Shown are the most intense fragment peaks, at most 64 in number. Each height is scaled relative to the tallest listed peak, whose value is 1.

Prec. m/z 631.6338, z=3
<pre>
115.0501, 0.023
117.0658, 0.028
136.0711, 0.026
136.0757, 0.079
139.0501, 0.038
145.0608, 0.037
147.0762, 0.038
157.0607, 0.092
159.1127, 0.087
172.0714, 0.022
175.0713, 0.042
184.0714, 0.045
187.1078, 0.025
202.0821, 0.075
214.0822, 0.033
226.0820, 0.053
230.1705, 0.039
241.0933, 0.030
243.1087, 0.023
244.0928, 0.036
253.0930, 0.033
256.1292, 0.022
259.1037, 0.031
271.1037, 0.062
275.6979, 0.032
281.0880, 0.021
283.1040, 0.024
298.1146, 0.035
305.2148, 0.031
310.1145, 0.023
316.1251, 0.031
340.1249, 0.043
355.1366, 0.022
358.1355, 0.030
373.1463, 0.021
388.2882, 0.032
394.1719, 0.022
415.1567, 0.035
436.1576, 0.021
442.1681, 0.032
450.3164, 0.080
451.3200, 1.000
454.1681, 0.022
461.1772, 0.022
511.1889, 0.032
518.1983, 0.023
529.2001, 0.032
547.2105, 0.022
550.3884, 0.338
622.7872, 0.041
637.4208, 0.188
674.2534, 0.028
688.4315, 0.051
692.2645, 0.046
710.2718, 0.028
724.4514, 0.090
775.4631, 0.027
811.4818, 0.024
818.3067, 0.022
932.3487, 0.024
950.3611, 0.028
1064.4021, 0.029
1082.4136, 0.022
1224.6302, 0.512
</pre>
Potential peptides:
* GGSSSGGGYGSGGGGSSSVK[TMTpro] [probable]
Modified residues: a TMTpro tag on K20 | Calculated mass: 1891.8833 Da | Matched intensity: 63% | Cleavages seen: 9 of 19 | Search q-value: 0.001 | Source protein: Keratin, type II cytoskeletal 2 epidermal (KRT2, P35908) | Neutral mass: 1891.880 Da | Stretches of unproven order: S4-G8, G10-G15
Interpreted peaks:
<pre>
115.0501, 0.023 <b2>
117.0658, 0.028 <internal GS-CO>
136.0711, 0.026 <unknown>
136.0757, 0.079 <Y immonium>
139.0501, 0.038 <unknown>
145.0608, 0.037 <internal GS>
147.0762, 0.038 <internal SS-CO>
157.0607, 0.092 <internal SS-H2O>
159.1127, 0.087 <internal SV-CO>
172.0714, 0.022 <internal GGG>
175.0713, 0.042 <internal SS>
184.0714, 0.045 <b3-H2O>
187.1078, 0.025 <internal SV>
202.0821, 0.075 <b3>
214.0822, 0.033 <unknown>
226.0820, 0.053 <unknown>
230.1705, 0.039 <unknown>
241.0933, 0.030 <unknown>
243.1087, 0.023 <unknown>
244.0928, 0.036 <unknown>
253.0930, 0.033 <unknown>
256.1292, 0.022 <unknown>
259.1037, 0.031 <internal SGGG>
271.1037, 0.062 <b4-H2O>
275.6979, 0.032 <y2^2>
281.0880, 0.021 <unknown>
283.1040, 0.024 <unknown>
298.1146, 0.035 <unknown>
305.2148, 0.031 <cleaved tag>
310.1145, 0.023 <unknown>
316.1251, 0.031 <unknown>
340.1249, 0.043 <unknown>
355.1366, 0.022 <unknown>
358.1355, 0.030 <b5-H2O>
373.1463, 0.021 <unknown>
388.2882, 0.032 <unknown>
394.1719, 0.022 <unknown>
415.1567, 0.035 <b6-H2O>
436.1576, 0.021 <unknown>
442.1681, 0.032 <unknown>
450.3164, 0.080 <unknown>
451.3200, 1.000 <y1>
454.1681, 0.022 <unknown>
461.1772, 0.022 <unknown>
511.1889, 0.032 <unknown>
518.1983, 0.023 <unknown>
529.2001, 0.032 <b8-H2O>
547.2105, 0.022 <b8>
550.3884, 0.338 <y2>
622.7872, 0.041 <unknown>
637.4208, 0.188 <y3>
674.2534, 0.028 <unknown>
688.4315, 0.051 <unknown>
692.2645, 0.046 <b9-H2O>
710.2718, 0.028 <b9>
724.4514, 0.090 <y4>
775.4631, 0.027 <unknown>
811.4818, 0.024 <y5>
818.3067, 0.022 <unknown>
932.3487, 0.024 <unknown>
950.3611, 0.028 <b13-H2O>
1064.4021, 0.029 <b15-H2O>
1082.4136, 0.022 <b15>
1224.6302, 0.512 <unknown>
</pre>

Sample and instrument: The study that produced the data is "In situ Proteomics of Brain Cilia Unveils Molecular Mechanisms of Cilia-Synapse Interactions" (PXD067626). The sample analysed here came from Mus musculus. Sample conditions: extract: streptavidin-enriched biotinylated proteins; fraction: fraction 3. Digestion: trypsin. Note that fragmentation was by HCD.